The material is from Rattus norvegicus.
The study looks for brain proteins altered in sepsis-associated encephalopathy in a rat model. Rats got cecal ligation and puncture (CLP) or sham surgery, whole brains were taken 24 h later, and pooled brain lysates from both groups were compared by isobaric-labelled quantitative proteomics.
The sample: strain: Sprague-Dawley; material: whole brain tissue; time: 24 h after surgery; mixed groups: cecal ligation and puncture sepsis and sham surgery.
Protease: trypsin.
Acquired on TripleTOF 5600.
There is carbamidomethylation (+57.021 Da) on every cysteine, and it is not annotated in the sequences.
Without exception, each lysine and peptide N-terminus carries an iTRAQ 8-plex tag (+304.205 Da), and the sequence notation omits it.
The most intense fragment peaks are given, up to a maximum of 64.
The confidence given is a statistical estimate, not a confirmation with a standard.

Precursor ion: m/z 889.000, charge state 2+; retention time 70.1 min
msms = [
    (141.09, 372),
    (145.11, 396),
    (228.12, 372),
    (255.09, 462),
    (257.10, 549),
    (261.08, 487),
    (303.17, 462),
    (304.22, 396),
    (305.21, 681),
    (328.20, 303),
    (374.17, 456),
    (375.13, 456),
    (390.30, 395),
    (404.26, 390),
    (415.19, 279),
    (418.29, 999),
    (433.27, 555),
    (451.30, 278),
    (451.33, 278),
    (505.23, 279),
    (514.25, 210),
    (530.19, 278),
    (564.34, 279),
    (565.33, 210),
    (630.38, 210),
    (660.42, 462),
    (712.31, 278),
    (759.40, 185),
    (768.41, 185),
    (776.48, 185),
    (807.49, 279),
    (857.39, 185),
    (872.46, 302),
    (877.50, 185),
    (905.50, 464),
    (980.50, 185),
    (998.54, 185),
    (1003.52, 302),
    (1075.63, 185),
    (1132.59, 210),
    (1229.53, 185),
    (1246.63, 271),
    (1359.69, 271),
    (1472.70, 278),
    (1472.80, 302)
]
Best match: ILNEMLEVVEQR
Est. probability: 99%
Modified residues: only the fixed ones
Molecular formula: C70[13C]7H133N20[15N]O24S
Theoretical neutral mass: 1775.9758 Da
Matched intensity: 37%
Backbone bonds with an ion: 7 of 11
Measured neutral mass: 1775.985 Da
What each peak is: 303.17 -> y2, 305.21 -> whole tag, 374.17 -> int(EML), 375.13 -> int(NEM), 390.30 -> a1, 415.19 -> y3-NH3, 418.29 -> b1, 759.40 -> y6, 877.50 -> a5, 905.50 -> b5, 1003.52 -> y8, 1132.59 -> y9, 1246.63 -> y10, 1359.69 -> y11